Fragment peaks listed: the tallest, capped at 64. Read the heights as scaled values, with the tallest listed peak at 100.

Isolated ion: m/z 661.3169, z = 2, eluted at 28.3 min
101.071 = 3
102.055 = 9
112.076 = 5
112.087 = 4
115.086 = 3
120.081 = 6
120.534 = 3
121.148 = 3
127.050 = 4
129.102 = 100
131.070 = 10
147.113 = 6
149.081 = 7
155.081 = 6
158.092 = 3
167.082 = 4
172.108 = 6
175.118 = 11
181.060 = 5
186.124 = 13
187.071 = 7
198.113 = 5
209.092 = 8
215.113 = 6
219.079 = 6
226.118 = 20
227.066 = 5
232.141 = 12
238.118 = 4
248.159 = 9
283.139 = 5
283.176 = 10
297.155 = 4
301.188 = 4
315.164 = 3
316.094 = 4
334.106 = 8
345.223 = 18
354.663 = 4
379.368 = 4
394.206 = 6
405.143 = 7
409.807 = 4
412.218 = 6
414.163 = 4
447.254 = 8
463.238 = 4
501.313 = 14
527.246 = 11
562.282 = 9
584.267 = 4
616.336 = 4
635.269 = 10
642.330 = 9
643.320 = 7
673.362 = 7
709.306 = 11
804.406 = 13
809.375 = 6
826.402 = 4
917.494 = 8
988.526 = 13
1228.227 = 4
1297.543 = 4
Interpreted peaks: 147.113 = y1; 248.159 = y2; 447.254 = y4; 562.282 = y5; 804.406 = y6; 917.494 = y7; 988.526 = y8; 187.071 = b2; 334.106 = b3; 405.143 = b4; 129.102 = y1-H2O; 316.094 = b3-H2O; 101.071 = imm Q; 102.055 = imm E
Candidate peptides: {"GEM(+15.99)AIK(+114.03)DAQTK": "90%"}
PTMs: oxidation on M3 and glutarylation on K6; Share of listed intensity explained: 38%; Backbone bonds with an ion: 8 of 10; Precursor neutral mass: 1320.619 Da; Order not shown by the fragments: G1-E2, A8-Q9

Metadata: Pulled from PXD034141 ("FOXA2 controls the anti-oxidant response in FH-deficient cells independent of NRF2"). Sample origin: Mus musculus. The sample: strain: Fh1fl/fl cell line; material: cells; genotype: wild type (Fh1 floxed); time: 48 hours culture; extract: RIME immunoprecipitation, on-bead tryptic digest. Peptides were generated by digestion with trypsin. Which instrument and fragmentation? Q Exactive HF and HCD.